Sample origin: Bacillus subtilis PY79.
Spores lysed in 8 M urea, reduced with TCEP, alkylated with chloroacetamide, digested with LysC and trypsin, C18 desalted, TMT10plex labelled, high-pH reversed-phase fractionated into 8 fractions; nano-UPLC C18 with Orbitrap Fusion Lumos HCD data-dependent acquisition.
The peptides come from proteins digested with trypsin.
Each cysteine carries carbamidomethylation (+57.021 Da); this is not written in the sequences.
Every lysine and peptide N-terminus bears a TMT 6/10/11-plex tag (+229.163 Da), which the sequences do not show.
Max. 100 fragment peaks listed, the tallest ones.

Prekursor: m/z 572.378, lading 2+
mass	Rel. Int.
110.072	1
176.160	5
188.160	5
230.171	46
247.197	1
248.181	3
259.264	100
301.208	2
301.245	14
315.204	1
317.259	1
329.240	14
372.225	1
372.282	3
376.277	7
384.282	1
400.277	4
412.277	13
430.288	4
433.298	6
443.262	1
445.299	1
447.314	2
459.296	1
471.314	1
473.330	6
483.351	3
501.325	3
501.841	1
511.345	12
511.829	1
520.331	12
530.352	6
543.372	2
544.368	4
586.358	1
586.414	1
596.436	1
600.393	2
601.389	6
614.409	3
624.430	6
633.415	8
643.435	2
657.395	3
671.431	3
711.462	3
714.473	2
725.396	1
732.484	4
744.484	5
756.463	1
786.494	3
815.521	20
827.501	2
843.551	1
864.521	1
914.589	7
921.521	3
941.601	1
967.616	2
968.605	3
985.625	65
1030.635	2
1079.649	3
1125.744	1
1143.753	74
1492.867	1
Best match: AVTIPGK
Match probability: 90%
Mods: only the fixed ones; Calculated mass: 1142.7429 Da; Intensity explained: 32%; Source protein: Helix-turn-helix domain-containing protein (SC09_contig10orf00007, A0A0D1IL32); Position in protein: 117-123; Order taken from the database: none
Ion assignments:
1143.753 parent
230.171 tag ion
376.277 y1
530.352 y3
433.298 y2
473.330 a3
744.484 y5
400.277 b2
501.325 b3
614.409 b4
711.462 b5
372.282 a2
643.435 y4
301.208 b1
843.551 y6
586.414 a4